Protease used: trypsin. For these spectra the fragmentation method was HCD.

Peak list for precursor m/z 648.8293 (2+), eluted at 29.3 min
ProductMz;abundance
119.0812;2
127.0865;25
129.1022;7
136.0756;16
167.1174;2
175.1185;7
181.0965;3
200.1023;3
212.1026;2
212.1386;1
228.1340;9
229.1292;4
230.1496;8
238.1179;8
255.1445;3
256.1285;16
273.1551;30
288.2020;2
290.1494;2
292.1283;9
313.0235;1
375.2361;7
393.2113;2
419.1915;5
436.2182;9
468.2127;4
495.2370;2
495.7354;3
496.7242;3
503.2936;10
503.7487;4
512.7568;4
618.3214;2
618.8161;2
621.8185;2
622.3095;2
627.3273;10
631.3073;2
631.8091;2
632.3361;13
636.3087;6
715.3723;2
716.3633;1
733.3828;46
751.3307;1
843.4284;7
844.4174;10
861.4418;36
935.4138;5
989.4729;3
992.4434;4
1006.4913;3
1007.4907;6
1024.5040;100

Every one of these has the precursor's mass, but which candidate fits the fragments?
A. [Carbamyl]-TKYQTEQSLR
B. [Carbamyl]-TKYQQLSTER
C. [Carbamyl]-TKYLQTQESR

Candidate A. Matched fragment ions of the b and y series: 11 for A, 7 for B and 6 for C.

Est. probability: 95%
Labelled peaks: immonium Y = 136.0756 | y1 = 175.1185 | b2-H2O = 255.1445 | b2-NH3 = 256.1285 | b2 = 273.1551 | y2 = 288.2020 | internal YQ = 292.1283 | y3 = 375.2361 | b3-NH3 = 419.1915 | b3 = 436.2182 | b8-NH3++ = 496.7242 | y4 = 503.2936 | y8-H2O++ = 503.7487 | y8++ = 512.7568 | y5 = 632.3361 | y6-H2O = 715.3723 | y6-NH3 = 716.3633 | y6 = 733.3828 | y7-H2O = 843.4284 | y7-NH3 = 844.4174 | y7 = 861.4418 | y8-H2O = 1006.4913 | y8 = 1024.5040